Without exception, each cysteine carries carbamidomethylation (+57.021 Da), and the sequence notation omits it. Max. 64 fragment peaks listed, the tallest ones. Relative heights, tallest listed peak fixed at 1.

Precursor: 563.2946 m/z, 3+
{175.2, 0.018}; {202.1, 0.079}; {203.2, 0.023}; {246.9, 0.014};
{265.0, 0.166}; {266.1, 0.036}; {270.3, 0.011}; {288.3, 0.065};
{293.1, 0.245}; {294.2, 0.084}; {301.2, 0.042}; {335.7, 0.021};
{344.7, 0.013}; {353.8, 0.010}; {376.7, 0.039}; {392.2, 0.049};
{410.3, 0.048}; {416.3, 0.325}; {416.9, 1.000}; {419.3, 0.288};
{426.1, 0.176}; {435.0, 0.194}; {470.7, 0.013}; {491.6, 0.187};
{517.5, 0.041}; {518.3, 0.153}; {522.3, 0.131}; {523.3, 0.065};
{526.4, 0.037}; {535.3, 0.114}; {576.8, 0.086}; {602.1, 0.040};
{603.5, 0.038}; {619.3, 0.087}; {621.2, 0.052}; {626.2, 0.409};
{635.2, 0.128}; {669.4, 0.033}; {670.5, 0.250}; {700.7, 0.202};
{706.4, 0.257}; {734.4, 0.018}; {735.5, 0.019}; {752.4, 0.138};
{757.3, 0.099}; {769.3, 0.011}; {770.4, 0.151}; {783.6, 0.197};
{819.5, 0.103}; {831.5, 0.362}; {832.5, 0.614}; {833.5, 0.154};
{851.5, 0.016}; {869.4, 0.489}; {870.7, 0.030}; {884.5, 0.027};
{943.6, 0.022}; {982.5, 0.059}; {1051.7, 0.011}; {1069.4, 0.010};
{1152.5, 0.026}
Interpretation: (+42.01)-DRPEETVISTVMLR
Match confidence: medium, 80%
Not ruled out: other [very low, 20%]
Neutral mass: 1686.862 Da
Labelled peaks: 175.2 [y1+], 288.3 [y2+], 410.3 [y7++], 419.3 [y3+], 426.1 [b7-H2O++], 435.0 [b7++], 491.6 [b8++], 518.3 [y4+], 522.3 [b4-H2O+], 526.4 [b9-H2O++], 535.3 [b9++], 576.8 [b10-H2O++], 619.3 [y5+], 635.2 [b11++], 669.4 [b5+], 700.7 [b12++], 706.4 [y6+], 752.4 [b6-H2O+], 770.4 [b6+], 819.5 [y7+], 869.4 [b7+], 982.5 [b8+], 1152.5 [b10-H2O+]

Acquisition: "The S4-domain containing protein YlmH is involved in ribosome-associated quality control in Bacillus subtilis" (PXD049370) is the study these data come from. The biological source of the sample is Bacillus subtilis subsp. subtilis str. 168. FLAG-tagged protein pulled down with anti-FLAG M2 beads from LB-grown cells, SDS-PAGE, in-gel trypsin digestion, C18 cleanup; Easy-nLC 1200, 50 cm C18 column, 60 min gradient, Q Exactive Plus, HCD, label-free. Conditions of this sample: strain: 168; material: cells; medium: LB; extract: anti-FLAG affinity pull-down, in-gel tryptic digest. Cleavage enzyme: trypsin. The instrument was Q Exactive Plus. MS2 resolution: low (0.5 m/z tolerance).